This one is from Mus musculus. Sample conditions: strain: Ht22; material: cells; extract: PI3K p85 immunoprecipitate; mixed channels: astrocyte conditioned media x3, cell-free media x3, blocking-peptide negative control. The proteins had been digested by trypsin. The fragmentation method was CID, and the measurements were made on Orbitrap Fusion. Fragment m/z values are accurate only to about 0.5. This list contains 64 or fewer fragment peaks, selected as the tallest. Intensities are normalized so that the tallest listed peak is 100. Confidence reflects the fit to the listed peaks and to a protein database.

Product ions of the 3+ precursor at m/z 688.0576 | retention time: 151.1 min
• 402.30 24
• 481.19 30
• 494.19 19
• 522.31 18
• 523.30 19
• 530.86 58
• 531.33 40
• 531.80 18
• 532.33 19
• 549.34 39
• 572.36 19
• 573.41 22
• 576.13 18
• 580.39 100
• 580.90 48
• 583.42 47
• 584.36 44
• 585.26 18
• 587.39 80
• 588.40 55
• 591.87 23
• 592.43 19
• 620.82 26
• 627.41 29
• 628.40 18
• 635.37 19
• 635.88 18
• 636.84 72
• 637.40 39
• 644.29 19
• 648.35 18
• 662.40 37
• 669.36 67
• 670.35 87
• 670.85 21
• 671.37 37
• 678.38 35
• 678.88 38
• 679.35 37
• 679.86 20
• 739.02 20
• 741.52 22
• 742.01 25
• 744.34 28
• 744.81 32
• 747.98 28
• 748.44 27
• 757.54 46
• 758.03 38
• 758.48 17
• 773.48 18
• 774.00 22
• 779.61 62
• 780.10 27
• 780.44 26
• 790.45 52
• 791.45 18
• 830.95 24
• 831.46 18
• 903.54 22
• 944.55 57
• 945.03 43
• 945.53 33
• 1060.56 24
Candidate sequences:
  [+304.2054]-LNSEAAAVVLQLM[+15.9949]NIR, 90%
Formula: C82[13C]7H156N25[15N]O27S
Protein: Insulin receptor substrate 1 (Irs1, P35569)
Location: 192-207
Species: Mus musculus
Measured neutral mass: 2061.151 Da
Order not shown by the fragments: L1-E4, A5-V8, N14-I15
Annotated peaks: y3+ = 402.30; y4+ = 549.34; y5+ = 662.40; y6+ = 790.45; y7+ = 903.54; b4+ = 748.44; b8+ = 1060.56; b8++ = 530.86; b9++ = 580.39; b10++ = 636.84; b12++ = 757.54; b13++ = 830.95; b15++ = 944.55; y5-H2O+ = 644.29; y6+ M+1 = 791.45